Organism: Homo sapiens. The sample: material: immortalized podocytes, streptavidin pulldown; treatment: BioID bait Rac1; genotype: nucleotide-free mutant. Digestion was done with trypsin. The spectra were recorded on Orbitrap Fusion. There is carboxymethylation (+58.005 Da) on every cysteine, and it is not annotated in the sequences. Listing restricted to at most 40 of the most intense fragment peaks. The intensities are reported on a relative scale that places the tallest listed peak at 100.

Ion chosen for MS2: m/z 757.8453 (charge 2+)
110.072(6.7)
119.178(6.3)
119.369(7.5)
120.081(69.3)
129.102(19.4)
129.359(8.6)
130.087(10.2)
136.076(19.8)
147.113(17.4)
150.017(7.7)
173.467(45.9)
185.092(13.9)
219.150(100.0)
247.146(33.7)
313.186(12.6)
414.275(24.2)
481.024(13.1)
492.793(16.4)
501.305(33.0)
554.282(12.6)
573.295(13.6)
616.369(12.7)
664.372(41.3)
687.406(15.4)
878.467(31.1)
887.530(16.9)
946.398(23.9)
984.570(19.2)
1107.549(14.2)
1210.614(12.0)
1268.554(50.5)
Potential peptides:
1. FVCNDDVYSGPLK: 99%
Theoretical neutral mass: 1513.6759 Da; Precursor error: +0.1 ppm; Matched intensity: 64%; Bonds covered: 7 of 12; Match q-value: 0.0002; Protein: Cation-independent mannose-6-phosphate receptor (IGF2R, P11717); Location: 1040-1052; Taxon: Homo sapiens; Measured neutral mass: 1513.676 Da; Stretches of unproven order: F1-V2, N4-D5, D6-V7, G10-L12
Annotated peaks:
a2	219.15
imm. F	120.08
y11	1268.55
y6	664.37
b2	247.15
y5	501.31
y8	878.47
y4	414.28
imm. Y	136.08
y1-H2O	129.10
y1	147.11
y10	1107.55
y1-NH3	130.09